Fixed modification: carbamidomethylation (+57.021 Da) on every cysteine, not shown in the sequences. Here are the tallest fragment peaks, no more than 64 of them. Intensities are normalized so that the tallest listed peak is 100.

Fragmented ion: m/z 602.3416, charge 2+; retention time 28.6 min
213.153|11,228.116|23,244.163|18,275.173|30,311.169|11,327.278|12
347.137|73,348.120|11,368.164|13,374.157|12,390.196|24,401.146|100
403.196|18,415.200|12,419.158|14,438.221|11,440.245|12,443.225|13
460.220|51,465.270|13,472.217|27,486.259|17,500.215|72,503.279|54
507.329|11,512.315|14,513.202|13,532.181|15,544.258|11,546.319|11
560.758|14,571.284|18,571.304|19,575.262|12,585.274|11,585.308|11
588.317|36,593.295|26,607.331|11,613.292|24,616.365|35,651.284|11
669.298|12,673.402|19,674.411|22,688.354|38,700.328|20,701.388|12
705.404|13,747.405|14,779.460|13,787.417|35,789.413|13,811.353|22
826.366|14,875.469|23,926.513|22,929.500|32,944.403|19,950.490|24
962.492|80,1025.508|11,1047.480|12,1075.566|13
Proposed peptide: KLSQMILDQK
Confidence: 0.99
PTMs: none | Formula: C52H94N14O16S | Calculated mass: 1202.6693 Da | Precursor error: -0.5 ppm | Backbone bonds with an ion: 8 of 9 | Measured neutral mass: 1202.669 Da | Stretches of unproven order: Q9-K10
Fragment ions: 275.173 (y2), 347.137 (int(SQM)), 390.196 (y3), 440.245 (b4-NH3), 460.220 (int(LSQM)), 486.259 (y4-NH3), 503.279 (y4), 571.284 (b5-NH3), 588.317 (b5), 616.365 (y5), 673.402 (a6), 701.388 (b6), 747.405 (y6), 875.469 (y7), 929.500 (b8), 962.492 (y8), 1075.566 (y9)

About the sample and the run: The proteins were cleaved with trypsin. Recorded on timsTOF Pro.